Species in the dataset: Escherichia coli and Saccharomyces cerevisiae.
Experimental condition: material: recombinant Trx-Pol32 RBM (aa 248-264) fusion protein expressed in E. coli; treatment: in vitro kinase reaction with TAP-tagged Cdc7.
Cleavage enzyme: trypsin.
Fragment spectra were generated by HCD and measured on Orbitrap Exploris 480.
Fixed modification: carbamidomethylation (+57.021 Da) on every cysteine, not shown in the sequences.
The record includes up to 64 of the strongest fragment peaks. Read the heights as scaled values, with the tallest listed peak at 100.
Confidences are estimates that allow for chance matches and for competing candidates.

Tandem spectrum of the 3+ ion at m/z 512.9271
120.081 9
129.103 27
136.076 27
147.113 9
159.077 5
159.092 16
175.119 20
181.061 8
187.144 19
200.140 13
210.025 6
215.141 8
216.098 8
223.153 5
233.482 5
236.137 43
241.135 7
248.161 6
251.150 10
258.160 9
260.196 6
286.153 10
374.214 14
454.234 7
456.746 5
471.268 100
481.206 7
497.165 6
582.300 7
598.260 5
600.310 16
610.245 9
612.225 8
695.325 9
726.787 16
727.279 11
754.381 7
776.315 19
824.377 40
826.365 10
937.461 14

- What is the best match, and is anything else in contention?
    TILHDDELEPAQR (almost certain)

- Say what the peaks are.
  175.119  y1
187.144  a2
215.141  b2
223.153  internal-LH-28
236.137  y4(2+)
251.150  internal-LH
286.153  y2-17
374.214  y3
454.234  y4-17
471.268  y4
481.206  internal-LHDD
497.165  internal-HDDE
582.300  y5-18
600.310  y5
824.377  b7
937.461  b8

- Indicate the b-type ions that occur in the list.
  b2, b7 and b8.